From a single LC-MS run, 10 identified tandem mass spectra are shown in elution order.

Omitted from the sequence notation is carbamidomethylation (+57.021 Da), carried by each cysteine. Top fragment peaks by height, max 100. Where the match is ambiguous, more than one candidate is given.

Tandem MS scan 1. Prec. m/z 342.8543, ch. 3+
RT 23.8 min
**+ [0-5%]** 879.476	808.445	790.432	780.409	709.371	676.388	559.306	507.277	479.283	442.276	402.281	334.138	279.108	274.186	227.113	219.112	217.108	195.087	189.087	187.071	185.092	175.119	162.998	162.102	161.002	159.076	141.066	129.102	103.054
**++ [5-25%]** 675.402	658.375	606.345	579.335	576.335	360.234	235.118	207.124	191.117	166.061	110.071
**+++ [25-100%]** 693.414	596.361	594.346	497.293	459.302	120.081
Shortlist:
  FADPHGKRV 0.99
Calculated mass: 1025.5407 Da; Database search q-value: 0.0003; Neutral mass: 1025.541 Da; Order taken from the database: R8-V9
Matched peaks: 110.071 [H immonium], 120.081 [F immonium], 159.076 [internal-AD-CO], 187.071 [internal-AD], 191.117 [a(2)+], 195.087 [internal-HG], 207.124 [internal-PH-CO], 219.112 [b(2)+], 235.118 [internal-PH], 274.186 [y(2)+], 334.138 [b(3)+], 402.281 [y(3)+], 442.276 [y(4)-NH3+], 459.302 [y(4)+], 479.283 [internal-HGKR], 576.335 [internal-PHGKR], 579.335 [y(5)-NH3+], 596.361 [y(5)+], 676.388 [y(6)-NH3+], 693.414 [y(6)+], 790.432 [y(7)-H2O+], 808.445 [y(7)+], 879.476 [y(8)+]

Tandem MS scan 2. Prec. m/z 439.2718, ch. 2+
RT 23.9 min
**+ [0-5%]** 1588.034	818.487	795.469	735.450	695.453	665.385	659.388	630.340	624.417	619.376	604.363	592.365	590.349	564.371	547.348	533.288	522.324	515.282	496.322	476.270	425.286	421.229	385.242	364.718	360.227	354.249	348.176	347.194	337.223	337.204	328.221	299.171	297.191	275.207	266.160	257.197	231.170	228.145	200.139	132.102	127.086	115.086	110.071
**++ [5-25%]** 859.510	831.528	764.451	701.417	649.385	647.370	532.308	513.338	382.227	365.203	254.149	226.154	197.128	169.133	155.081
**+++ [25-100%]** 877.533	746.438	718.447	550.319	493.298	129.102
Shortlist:
  RAHKGPVL 0.99
Calculated mass: 876.5294 Da; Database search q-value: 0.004; Neutral mass: 876.529 Da; Order taken from the database: R1-A2
Matched peaks: 110.071 [H immonium], 132.102 [y(1)+], 228.145 [b(2)+], 231.170 [y(2)+], 254.149 [internal-GPV], 328.221 [y(3)+], 347.194 [b(3)-H2O+], 348.176 [b(3)-NH3+], 364.718 [b(7)-H2O++], 365.203 [b(3)+], 385.242 [y(4)+], 476.270 [b(4)-NH3+], 493.298 [b(4)+], 513.338 [y(5)+], 522.324 [a(5)+], 532.308 [b(5)-H2O+], 533.288 [b(5)-NH3+], 550.319 [b(5)+], 619.376 [a(6)+], 630.340 [b(6)-NH3+], 647.370 [b(6)+], 718.447 [a(7)+], 746.438 [b(7)+], 877.533 [parent+]

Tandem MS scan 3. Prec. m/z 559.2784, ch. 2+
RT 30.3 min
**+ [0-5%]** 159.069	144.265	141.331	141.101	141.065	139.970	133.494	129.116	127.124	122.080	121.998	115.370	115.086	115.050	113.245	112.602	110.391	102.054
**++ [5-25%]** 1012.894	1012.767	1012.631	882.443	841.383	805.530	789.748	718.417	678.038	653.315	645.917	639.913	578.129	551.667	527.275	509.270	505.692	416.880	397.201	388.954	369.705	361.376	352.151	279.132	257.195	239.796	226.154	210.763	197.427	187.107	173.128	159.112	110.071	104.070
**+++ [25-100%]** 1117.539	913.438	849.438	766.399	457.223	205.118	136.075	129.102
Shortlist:
  KMHAGQLM[Oxidation]SV 0.90
Calculated mass: 1116.5420 Da; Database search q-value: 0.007; Neutral mass: 1116.542 Da; Order taken from the database: K1-H3, A4-Q6, S9-V10
Matched peaks: 110.071 [H immonium], 187.107 [y(2)-H2O+], 205.118 [y(2)+], 352.151 [y(3)+], 397.201 [b(3)+], 457.223 [b(8)++], 527.275 [parent-CH4SO++], 653.315 [b(6)+], 766.399 [b(7)+], 841.383 [y(8)-NH3+], 849.438 [b(8)-CH4SO+], 913.438 [b(8)+], 1117.539 [parent+]

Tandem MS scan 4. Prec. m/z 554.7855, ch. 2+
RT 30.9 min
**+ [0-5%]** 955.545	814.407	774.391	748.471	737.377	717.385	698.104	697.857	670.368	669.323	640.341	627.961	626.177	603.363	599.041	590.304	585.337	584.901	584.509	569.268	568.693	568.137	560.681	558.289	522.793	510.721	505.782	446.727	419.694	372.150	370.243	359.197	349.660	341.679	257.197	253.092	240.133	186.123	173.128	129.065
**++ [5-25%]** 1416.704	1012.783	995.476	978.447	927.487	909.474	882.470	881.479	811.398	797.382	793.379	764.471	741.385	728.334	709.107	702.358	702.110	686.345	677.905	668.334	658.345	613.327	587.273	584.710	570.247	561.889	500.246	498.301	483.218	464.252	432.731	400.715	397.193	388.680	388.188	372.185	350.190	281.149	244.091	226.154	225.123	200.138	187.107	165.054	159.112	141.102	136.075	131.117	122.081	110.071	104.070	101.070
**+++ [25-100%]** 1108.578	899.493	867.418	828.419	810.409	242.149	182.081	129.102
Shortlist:
  LQKQDQSVY 0.99
Calculated mass: 1107.5560 Da; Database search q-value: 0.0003; Neutral mass: 1107.556 Da; Order taken from the database: none
Matched peaks: 101.070 [Q immonium], 136.075 [Y immonium], 182.081 [y(1)+], 225.123 [b(2)-NH3+], 242.149 [b(2)+], 281.149 [y(2)+], 370.243 [b(3)+], 372.150 [internal-QDQ], 372.185 [internal-KQD], 464.252 [b(8)++], 498.301 [b(4)+], 500.246 [internal-QKQD], 585.337 [a(5)+], 613.327 [b(5)+], 741.385 [b(6)+], 810.409 [b(7)-H2O+], 811.398 [b(7)-NH3+], 828.419 [b(7)+], 867.418 [y(7)+], 899.493 [a(8)+], 909.474 [b(8)-H2O+], 927.487 [b(8)+], 978.447 [y(8)-NH3+], 995.476 [y(8)+]

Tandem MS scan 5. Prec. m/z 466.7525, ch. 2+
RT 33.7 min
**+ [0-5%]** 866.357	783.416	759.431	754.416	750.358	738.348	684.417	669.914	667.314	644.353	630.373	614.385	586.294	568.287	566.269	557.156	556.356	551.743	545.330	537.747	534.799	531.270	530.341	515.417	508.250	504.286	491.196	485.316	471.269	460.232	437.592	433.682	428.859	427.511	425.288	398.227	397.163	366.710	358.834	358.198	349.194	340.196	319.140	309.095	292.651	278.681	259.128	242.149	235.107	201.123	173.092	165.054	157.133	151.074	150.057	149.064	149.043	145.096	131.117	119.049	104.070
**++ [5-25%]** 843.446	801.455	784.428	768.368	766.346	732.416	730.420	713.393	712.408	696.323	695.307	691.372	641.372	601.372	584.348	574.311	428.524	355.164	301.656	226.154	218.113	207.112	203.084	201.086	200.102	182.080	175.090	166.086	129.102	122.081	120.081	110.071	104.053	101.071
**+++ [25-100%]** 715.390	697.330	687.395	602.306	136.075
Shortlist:
  MATRAALQA 0.99
Calculated mass: 931.4909 Da; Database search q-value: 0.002; Neutral mass: 931.490 Da; Order taken from the database: T3-R4
Matched peaks: 101.071 [Q immonium], 104.053 [M immonium], 175.090 [a(2)+], 200.102 [y(2)-H2O+], 201.086 [y(2)-NH3+], 203.084 [b(2)+], 218.113 [y(2)+], 292.651 [b(6)-H2O++], 301.656 [b(6)++], 349.194 [b(7)-H2O++], 358.198 [b(7)++], 460.232 [b(4)+], 531.270 [b(5)+], 574.311 [a(6)+], 602.306 [b(6)+], 687.395 [a(7)+], 712.408 [y(7)-H2O+], 713.393 [y(7)-NH3+], 715.390 [b(7)+], 730.420 [y(7)+], 784.428 [y(8)-NH3+], 801.455 [y(8)+], 843.446 [b(8)+]

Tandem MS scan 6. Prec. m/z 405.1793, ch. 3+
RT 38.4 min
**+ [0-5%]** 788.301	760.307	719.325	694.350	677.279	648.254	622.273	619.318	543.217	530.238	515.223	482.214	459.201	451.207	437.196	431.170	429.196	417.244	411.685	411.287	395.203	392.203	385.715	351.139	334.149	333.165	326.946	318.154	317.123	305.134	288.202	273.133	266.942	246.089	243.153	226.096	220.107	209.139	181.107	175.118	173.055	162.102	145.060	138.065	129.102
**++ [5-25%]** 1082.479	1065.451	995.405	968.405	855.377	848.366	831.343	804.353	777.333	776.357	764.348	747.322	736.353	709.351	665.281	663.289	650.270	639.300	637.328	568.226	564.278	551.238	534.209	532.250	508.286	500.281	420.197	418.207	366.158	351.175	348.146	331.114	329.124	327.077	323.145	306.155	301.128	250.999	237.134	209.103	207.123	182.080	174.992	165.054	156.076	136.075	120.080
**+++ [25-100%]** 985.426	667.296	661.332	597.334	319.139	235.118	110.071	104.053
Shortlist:
  MPHANMNVHY 0.99
Calculated mass: 1212.5168 Da; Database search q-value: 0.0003; Neutral mass: 1212.516 Da; Order taken from the database: none
Matched peaks: 104.053 [M immonium], 110.071 [H immonium], 136.075 [Y immonium], 182.080 [y(1)+], 301.128 [y(2)-H2O+], 306.155 [internal-PHA], 319.139 [y(2)+], 323.145 [internal-HAN], 348.146 [b(3)-H2O+], 351.175 [internal-NVH], 366.158 [b(3)+], 418.207 [y(3)+], 420.197 [internal-PHAN], 431.170 [internal-ANMN], 437.196 [b(4)+], 459.201 [internal-NMNV], 482.214 [internal-MNVH], 515.223 [y(4)-NH3+], 532.250 [y(4)+], 534.209 [b(5)-NH3+], 551.238 [b(5)+], 663.289 [y(5)+], 665.281 [internal-PHANMN], 760.307 [y(6)-NH3+], 777.333 [y(6)+], 831.343 [y(7)-NH3+], 848.366 [y(7)+], 968.405 [y(8)-NH3+], 985.426 [y(8)+], 1065.451 [y(9)-NH3+], 1082.479 [y(9)+]

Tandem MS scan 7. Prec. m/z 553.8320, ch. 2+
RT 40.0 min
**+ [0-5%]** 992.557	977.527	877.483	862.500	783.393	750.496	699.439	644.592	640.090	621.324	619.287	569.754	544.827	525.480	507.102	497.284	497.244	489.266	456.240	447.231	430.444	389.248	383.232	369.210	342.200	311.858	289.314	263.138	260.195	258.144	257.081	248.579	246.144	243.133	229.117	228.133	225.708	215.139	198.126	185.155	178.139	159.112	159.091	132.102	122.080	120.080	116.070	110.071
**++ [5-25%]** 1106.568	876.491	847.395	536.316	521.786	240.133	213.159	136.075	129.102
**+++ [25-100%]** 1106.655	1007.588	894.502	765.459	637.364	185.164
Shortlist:
  VIEKTFRTL 0.99
Calculated mass: 1105.6495 Da; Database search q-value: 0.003; Neutral mass: 1105.649 Da; Order taken from the database: R7-T8
Matched peaks: 120.080 [F immonium], 132.102 [y(1)+], 185.164 [a(2)+], 213.159 [b(2)+], 215.139 [y(2)-H2O+], 240.133 [internal-EK-H2O], 243.133 [internal-IE], 258.144 [internal-EK], 342.200 [b(3)+], 383.232 [y(6)++], 389.248 [y(3)+], 536.316 [y(4)+], 544.827 [parent-H2O++], 637.364 [y(5)+], 765.459 [y(6)+], 876.491 [y(7)-H2O+], 877.483 [y(7)-NH3+], 894.502 [y(7)+], 1007.588 [y(8)+], 1106.655 [parent+]

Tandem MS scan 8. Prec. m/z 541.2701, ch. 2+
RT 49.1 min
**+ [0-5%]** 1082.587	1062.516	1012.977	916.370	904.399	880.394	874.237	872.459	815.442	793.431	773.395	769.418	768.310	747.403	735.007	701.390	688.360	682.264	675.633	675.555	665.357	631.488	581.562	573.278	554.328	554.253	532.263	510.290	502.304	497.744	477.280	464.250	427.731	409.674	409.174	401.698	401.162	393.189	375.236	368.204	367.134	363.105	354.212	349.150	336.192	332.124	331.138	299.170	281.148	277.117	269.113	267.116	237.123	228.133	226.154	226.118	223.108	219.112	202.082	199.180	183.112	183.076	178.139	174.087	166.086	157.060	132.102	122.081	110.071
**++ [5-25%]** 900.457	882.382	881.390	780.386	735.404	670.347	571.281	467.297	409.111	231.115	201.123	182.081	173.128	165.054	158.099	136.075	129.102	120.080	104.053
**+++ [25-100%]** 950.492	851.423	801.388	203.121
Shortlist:
  MVADRVEVY 0.99
Calculated mass: 1080.5274 Da; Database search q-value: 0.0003; Neutral mass: 1080.526 Da; Order taken from the database: V6-E7
Matched peaks: 104.053 [M immonium], 136.075 [Y immonium], 182.081 [y(1)+], 203.121 [a(2)+], 231.115 [b(2)+], 281.148 [y(2)+], 532.263 [parent-H2O++], 573.278 [b(5)+], 665.357 [y(5)+], 773.395 [a(7)+], 780.386 [y(6)+], 801.388 [b(7)+], 851.423 [y(7)+], 872.459 [a(8)+], 900.457 [b(8)+], 950.492 [y(8)+]

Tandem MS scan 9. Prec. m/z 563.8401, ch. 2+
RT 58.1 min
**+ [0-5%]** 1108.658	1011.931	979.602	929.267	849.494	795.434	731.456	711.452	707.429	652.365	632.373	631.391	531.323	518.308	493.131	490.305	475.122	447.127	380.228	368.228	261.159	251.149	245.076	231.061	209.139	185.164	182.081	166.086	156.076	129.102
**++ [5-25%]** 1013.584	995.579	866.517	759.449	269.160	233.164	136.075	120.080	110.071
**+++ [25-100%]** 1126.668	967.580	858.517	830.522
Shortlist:
  FLTRLQVHL 0.99
Calculated mass: 1125.6659 Da; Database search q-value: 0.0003; Neutral mass: 1125.666 Da; Order taken from the database: T3-R4
Matched peaks: 110.071 [H immonium], 120.080 [F immonium], 233.164 [a(2)+], 251.149 [y(2)-H2O+], 261.159 [b(2)+], 269.160 [y(2)+], 368.228 [y(3)+], 380.228 [b(6)++], 490.305 [y(8)++], 518.308 [b(4)+], 631.391 [b(5)+], 731.456 [a(6)+], 759.449 [b(6)+], 830.522 [a(7)+], 849.494 [y(7)-NH3+], 858.517 [b(7)+], 866.517 [y(7)+], 967.580 [a(8)+], 979.602 [y(8)+], 995.579 [b(8)+], 1126.668 [parent+]

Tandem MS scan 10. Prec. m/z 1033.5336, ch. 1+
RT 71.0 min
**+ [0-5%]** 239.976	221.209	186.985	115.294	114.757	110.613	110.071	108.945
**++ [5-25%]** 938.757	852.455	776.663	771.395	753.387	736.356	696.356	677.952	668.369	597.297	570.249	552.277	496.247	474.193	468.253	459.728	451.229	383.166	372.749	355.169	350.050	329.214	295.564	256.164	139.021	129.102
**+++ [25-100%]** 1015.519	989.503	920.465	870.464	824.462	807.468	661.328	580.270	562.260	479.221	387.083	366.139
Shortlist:
  [Gln->pyro-Glu]-QDRLTVGVY 0.99
Calculated mass: 1032.5240 Da; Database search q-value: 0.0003; Neutral mass: 1032.526 Da; Order taken from the database: Q1-D2, V6-G7
Matched peaks: 256.164 [internal-VGV], 355.169 [a(3)+], 383.166 [b(3)+], 468.253 [a(4)+], 479.221 [b(4)-NH3+], 496.247 [b(4)+], 580.270 [b(5)-NH3+], 597.297 [b(5)+], 736.356 [b(7)-NH3+], 753.387 [b(7)+], 807.468 [y(7)+], 824.462 [a(8)+], 852.455 [b(8)+], 1015.519 [parent-H2O+]

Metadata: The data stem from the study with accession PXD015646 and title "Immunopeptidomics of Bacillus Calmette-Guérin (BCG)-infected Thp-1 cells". PMA-differentiated THP-1 cells infected with BCG-GFP; lysis, immunoprecipitation with W6/32 (HLA class I), acid elution, RP-HPLC cleanup into two pooled fractions (odd/even); nanoLC-MS/MS on Orbitrap Fusion Lumos, HCD, searched with no enzyme specificity. Conditions of this sample: organism: Homo sapiens infected with Mycobacterium bovis BCG; strain: THP-1; material: macrophage-like cells (PMA-differentiated); treatment: infection with BCG-GFP; extract: HLA class I-bound peptides (W6/32 immunoprecipitation); fraction: pooled odd HPLC fractions. The peptides went into the measurement without being digested by a protease. The peptides were measured on Orbitrap Fusion Lumos.